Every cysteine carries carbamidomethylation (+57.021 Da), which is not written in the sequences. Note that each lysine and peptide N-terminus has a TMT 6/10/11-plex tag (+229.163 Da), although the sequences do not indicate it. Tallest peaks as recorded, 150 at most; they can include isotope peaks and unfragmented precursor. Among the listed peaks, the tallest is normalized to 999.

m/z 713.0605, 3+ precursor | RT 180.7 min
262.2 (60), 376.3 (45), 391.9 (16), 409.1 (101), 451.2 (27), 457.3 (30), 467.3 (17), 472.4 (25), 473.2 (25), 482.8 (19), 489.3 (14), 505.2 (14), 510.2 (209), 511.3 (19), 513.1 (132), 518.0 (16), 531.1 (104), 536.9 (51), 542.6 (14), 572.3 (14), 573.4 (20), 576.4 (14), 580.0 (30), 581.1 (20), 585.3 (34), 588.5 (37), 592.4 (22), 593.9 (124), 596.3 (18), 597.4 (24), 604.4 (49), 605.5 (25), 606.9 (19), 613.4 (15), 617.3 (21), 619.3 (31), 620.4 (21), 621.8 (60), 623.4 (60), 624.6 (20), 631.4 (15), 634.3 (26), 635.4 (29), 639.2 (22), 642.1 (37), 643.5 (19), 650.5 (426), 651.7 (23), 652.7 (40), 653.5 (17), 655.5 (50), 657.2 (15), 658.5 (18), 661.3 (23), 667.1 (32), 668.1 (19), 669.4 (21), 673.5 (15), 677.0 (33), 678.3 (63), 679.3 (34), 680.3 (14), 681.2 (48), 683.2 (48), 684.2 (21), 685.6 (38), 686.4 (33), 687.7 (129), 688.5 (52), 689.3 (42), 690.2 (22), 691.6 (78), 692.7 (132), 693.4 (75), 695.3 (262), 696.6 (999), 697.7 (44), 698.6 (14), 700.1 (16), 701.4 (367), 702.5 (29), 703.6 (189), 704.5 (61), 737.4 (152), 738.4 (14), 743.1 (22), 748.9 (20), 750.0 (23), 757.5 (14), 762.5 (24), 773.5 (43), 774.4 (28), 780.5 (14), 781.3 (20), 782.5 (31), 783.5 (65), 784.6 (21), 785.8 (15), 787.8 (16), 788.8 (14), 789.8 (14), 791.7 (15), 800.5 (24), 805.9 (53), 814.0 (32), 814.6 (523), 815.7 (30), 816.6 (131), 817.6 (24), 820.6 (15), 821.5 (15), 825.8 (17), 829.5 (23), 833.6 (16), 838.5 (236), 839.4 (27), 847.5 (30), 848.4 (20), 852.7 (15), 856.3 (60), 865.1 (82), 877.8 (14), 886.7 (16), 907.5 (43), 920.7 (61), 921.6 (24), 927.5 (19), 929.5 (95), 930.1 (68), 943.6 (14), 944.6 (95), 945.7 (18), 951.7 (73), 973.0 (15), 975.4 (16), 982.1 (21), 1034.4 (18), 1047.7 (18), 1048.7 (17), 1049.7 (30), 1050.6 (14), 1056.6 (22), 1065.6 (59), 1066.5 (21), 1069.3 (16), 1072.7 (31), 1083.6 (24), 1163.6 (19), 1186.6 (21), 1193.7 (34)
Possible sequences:
1. NIFVLQQNLTNITM(ox)SR (99%)
Modifications: oxidation on M14 | Molecular formula: C90[13C]4H158N25[15N]O28S | Theoretical neutral mass: 2136.1564 Da | Bonds covered: 13 of 15 | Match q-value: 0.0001
Explained peaks:
ion	m/z
y2	262.2
y3	409.1
b2	457.3
y4	510.2
y4 M+1	511.3
b8^2	593.9
b3	604.4
b3 M+1	605.5
y5	623.4
y5 M+1	624.6
b9^2	650.5
b10^2	701.4
b4	703.6
b4 M+1	704.5
y6	737.4
y6 M+1	738.4
b12^2	814.6
b5	816.6
b5 M+1	817.6
y7	838.5
y7 M+1	839.4
b13^2	865.1
b14-H2O^2	929.5
b6	944.6
b6 M+1	945.7
y8	951.7
y9	1065.6
y9 M+1	1066.5
b7	1072.7
y10	1193.7

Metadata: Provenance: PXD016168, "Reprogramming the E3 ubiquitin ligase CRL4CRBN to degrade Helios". Source species: Homo sapiens. Sample details: run type: fraction series; strain: Jurkat; material: cells; health: T-cell acute lymphoblastic leukemia cell line; time: 4 hours; tmt channels: vehicle (DMSO) x3, ALV1 1 µM, ALV2 1 µM; fraction: 8. Proteins were proteolysed with trypsin. Fragmentation was carried out by CID, with Orbitrap Fusion Lumos as the instrument. Fragment tolerance: 0.5 m/z.